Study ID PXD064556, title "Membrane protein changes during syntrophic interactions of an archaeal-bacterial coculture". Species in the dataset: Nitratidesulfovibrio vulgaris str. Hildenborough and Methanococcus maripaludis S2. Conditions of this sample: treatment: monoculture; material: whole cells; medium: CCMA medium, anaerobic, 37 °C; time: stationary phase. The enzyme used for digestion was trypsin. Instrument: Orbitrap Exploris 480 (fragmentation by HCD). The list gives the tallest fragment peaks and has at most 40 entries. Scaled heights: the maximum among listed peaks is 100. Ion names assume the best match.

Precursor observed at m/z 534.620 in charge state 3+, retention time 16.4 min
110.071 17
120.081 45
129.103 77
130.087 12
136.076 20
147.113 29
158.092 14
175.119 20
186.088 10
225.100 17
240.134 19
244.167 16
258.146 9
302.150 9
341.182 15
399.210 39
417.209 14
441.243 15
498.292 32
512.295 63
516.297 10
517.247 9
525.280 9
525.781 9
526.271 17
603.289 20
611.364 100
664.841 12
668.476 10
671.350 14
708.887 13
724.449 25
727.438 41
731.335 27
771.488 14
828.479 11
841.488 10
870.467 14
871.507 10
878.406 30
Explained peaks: 175.119 y1 +R; 399.210 y3 +SH; 512.295 y4 +I; 611.364 y5 +V; 724.449 y6 +I; 708.887 y12++; 186.088 b2 +NA; 731.335 b7; 878.406 b8 +F; 158.092 a2; 225.100 SH internal; 110.071 Imm-H; 120.081 Imm-F
Assignment: NASKDSQFIVISHR
Confidence in the match: confident, 99%
PTMs: none
Molecular formula: C69H112N22O22
Matched intensity: 47%
Bonds covered: 7 of 13
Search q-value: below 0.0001
From protein: Chromosome partition protein Smc (smc1, Q6LXF4)
Position in protein: 1149-1162